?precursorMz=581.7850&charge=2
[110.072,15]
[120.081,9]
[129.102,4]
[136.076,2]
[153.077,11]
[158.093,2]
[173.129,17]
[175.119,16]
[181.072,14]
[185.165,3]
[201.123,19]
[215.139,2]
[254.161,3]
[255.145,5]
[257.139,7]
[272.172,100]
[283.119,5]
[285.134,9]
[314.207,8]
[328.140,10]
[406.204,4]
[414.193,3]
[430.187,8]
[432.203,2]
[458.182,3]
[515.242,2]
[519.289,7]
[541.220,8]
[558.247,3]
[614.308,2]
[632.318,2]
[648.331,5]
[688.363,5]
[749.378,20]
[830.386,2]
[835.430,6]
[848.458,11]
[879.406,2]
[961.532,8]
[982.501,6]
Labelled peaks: 110.072 -> imm(H); 120.081 -> imm(F); 153.077 -> a1; 158.093 -> y1-NH3; 173.129 -> int. TV-CO; 175.119 -> y1; 181.072 -> b1; 201.123 -> int. TV; 254.161 -> y2-H2O; 255.145 -> y2-NH3; 272.172 -> y2; 328.140 -> b2; 558.247 -> b4-H2O; 688.363 -> y6; 835.430 -> y7; 982.501 -> y8
Peptide: (+43.01)-HFFTVTDPR (90%)
Mods: carbamylation on the N-terminus; Calculated monoisotopic mass: 1161.5567 Da; Precursor mass error: -1.1 ppm; Bonds covered: 5 of 8

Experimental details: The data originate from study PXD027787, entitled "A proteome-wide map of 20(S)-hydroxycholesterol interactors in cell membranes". The sample analysed here came from Mus musculus. The sample: strain: NIH3T3; material: cell lysate; extract: biotinylated 20(S)-hydroxycholesterol probe pulldown. Enzymatic digestion was performed using trypsin. Peptides were fragmented with HCD.